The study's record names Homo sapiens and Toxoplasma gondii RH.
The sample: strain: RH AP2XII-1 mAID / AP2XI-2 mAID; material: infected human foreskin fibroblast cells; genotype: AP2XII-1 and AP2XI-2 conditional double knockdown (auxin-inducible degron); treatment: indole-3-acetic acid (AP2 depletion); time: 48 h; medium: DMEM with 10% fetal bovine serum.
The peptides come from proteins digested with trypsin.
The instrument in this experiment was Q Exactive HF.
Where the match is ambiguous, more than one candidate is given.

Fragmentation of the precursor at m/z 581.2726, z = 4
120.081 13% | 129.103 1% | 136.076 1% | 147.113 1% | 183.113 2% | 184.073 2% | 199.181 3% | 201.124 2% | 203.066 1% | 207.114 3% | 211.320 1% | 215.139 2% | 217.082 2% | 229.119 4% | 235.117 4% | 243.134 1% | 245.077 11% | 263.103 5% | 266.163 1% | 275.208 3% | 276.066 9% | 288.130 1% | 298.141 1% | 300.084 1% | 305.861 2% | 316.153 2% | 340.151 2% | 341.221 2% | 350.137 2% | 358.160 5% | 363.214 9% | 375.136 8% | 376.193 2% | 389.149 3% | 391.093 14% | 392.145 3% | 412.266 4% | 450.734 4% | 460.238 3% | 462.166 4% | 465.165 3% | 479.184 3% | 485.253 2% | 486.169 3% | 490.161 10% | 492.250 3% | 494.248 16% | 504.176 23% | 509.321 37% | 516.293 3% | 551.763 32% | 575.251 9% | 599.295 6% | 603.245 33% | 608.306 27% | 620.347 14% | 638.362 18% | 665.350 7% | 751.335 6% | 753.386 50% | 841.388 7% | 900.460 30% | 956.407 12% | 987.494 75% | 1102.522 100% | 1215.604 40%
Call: LDC[Carbamidomethyl]DVFDELLDSFDEPHKK
Posterior probability: 99%
PTMs: carbamidomethylation on C3
Mass error: +3.9 ppm
Cleavages seen: 14 of 18
Taxon: Toxoplasma gondii
Residues whose order the peaks leave open: L1-D2, F6-L9
Fragment annotation:
y1 +K	147.113
y2 +K	275.208
y3 +H	412.266
y4 +P	509.321
y5 +E	638.362
y6 +D	753.386
y7 +F	900.460
y7²⁺	450.734
y8 +S	987.494
y8²⁺	494.248
y9 +D	1102.522
y9²⁺	551.763
y10 +L	1215.604
y10²⁺	608.306
b2 +LD	229.119
b3 +C[Carbamidomethyl]	389.149
b4 +D	504.176
b5 +V	603.245
y1-H2O	129.103
y5-H2O	620.347
y10-H2O²⁺	599.295
b4-H2O	486.169
a2	201.124
a5	575.251
int DS	203.066
int EL-CO	215.139
int DE-CO	217.082
int EL	243.134
int DE	245.077
int FD	263.103
int HK	266.163
int DC[Carbamidomethyl]	276.066
int LDS-H2O	298.141
int LDS	316.153
int DEL-H2O	340.151
int DSF	350.137
int DEL	358.160
int PHK	363.214
int C[Carbamidomethyl]DV	375.136
int DC[Carbamidomethyl]D	391.093
int FDE	392.145
int DSFD	465.165
int DC[Carbamidomethyl]DV	490.161
F immonium	120.081